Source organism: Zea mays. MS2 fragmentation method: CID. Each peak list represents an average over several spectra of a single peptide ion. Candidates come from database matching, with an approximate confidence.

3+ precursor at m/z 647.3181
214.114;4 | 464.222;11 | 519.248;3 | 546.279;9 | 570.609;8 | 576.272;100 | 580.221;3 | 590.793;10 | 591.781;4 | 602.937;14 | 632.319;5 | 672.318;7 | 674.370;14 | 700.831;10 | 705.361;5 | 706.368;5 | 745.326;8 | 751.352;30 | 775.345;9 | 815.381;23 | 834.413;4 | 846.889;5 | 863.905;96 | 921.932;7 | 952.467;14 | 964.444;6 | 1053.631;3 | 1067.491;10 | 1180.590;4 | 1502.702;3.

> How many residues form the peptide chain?
Length: 16 residues.

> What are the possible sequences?
VNPQTGYIDYDKLEER
Chance of being right: 99%

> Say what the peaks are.
214.114,b2
546.279,y4
576.272,y14^3
590.793,y9^2
672.318,y10^2
674.370,y5
700.831,y11^2
751.352,y12^2
815.381,y13^2
863.905,y14^2
952.467,y7
1067.491,y8
1180.590,y9